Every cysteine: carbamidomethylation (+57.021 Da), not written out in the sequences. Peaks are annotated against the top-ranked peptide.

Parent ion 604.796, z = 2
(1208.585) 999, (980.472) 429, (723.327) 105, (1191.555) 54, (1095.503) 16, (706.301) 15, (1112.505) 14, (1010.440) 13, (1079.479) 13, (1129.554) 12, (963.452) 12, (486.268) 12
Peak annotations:
mz,ion
486.268,b4
706.301,y6-NH3
723.327,y6
963.452,y8-NH3
980.472,y8
1095.503,y9
1208.585,precursor
Putative IDs:
  LDTRPFCSGR [good, 90%]
Mods: only the fixed ones
Elemental formula: C50H81N17O16S
Explained intensity: 94%
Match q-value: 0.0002
From protein: Tenascin (TNC, P24821)
Location: 155-164
Organism: Homo sapiens
Neutral mass: 1207.577 Da
Order not fixed by the main ion series: T3-R4, P5-R10

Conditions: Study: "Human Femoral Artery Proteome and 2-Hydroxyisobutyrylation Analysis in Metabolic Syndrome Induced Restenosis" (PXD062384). The analysed material came from Homo sapiens. The study examines how metabolic syndrome relates to restenosis after stenting in peripheral arterial disease, profiling the proteome and lysine 2-hydroxyisobutyrylation (Khib) in human femoral artery tissue. Whole-proteome and Khib-modified peptide analyses were performed on restenotic vessels from patients with and without metabolic syndrome. Protease: trypsin. Mass spectrometer: timsTOF Pro. Note that fragments of known charge are reported as if singly charged.